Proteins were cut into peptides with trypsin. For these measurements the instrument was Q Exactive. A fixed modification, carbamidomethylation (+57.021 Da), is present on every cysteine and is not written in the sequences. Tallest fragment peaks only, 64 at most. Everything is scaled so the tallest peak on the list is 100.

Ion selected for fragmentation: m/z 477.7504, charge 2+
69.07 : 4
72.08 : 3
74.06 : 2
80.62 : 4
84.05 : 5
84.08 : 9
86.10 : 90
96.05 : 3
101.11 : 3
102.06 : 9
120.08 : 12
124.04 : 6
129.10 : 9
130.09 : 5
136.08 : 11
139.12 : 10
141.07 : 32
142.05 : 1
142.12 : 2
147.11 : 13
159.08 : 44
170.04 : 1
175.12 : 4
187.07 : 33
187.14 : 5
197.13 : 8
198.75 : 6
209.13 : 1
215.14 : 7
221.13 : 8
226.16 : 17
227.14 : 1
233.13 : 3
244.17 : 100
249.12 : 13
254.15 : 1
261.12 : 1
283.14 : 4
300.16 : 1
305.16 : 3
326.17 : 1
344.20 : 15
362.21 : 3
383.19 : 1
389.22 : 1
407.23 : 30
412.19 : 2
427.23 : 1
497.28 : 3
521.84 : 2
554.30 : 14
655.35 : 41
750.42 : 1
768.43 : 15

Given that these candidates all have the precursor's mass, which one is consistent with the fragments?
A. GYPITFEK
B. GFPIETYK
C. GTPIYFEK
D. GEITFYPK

D, GEITFYPK. b and y ion matches: 1 for A, 2 for B, 2 for C and 8 for D.

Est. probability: 99%
Peak assignments:
244.17  y2
86.10  Imm-L/I
159.08  a2
655.35  y5
187.07  b2
407.23  y3
226.16  y2-H2O
344.20  ITF-H2O internal
768.43  y6
554.30  y4
249.12  TF internal
147.11  y1
120.08  Imm-F
136.08  Imm-Y
129.10  y1-H2O
102.06  Imm-E
84.08  Imm-K-NH3
197.13  IT-H2O internal
221.13  TF-CO internal
215.14  IT internal
84.05  Imm-E-H2O
187.14  IT-CO internal
130.09  y1-NH3
233.13  YP-CO internal
362.21  ITF internal
101.11  Imm-K
74.06  Imm-T
412.19  TFY internal
383.19  b4-H2O
300.16  b3
261.12  YP internal
389.22  y3-H2O
750.42  y6-H2O
227.14  y2-NH3